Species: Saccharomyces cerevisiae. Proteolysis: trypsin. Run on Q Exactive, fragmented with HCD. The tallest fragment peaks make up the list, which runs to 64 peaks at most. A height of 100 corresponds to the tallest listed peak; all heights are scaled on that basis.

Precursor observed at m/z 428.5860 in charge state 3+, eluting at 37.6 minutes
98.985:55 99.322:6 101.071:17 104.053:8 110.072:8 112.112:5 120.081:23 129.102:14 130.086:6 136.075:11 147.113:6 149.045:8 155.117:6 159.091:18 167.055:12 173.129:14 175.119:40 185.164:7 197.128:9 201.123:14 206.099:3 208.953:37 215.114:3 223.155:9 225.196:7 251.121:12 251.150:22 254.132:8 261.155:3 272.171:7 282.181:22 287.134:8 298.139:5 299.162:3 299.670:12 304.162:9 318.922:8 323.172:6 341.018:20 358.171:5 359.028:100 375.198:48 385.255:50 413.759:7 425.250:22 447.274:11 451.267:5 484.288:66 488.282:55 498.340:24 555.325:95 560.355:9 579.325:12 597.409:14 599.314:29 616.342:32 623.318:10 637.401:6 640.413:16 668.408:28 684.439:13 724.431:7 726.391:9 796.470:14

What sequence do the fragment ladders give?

Precursor: m/z 428.5860; charge: 3+; neutral mass: 1282.736 Da.

y ions read from the C-terminal end; the starting point is water plus a proton (19.018):
y1 175.119: +156.101 = R
y2 304.162: +129.043 = E
y3 375.198: +71.036 = A
y4 488.282: +113.084 = L/I
y5 616.342: +128.060 = Q
Difference between MH+ and the last y ion: 667.40 = an unresolved gap

b series from the N-terminal end, starting value H+ (1.007):
b? 484.288: +483.281 = an unresolved gap
b? 555.325: +71.037 = A
b? 668.408: +113.083 = L/I
b? 796.470: +128.062 = Q

Combined: (483.281 Da)ALQLAER. These steps give only the mass of each gap. L = Leu or Ile.

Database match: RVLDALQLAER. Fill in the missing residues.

483.281 = RVLD (calculated 483.281)
Calculated mass 1282.736 Da; observed 1282.736 Da.

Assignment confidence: very high, 99%
Peak assignments: 101.07 [Imm-Q]; 120.08 [b2-NH3 2+]; 175.12 [y1]; 287.13 [y2-NH3]; 299.67 [y5-H2O 2+]; 304.16 [y2]; 358.17 [y3-NH3]; 375.20 [y3]; 484.29 [b4]; 488.28 [y4]; 555.33 [b5]; 599.31 [y5-NH3]; 616.34 [y5]; 640.41 [a6]; 668.41 [b6]; 796.47 [b7]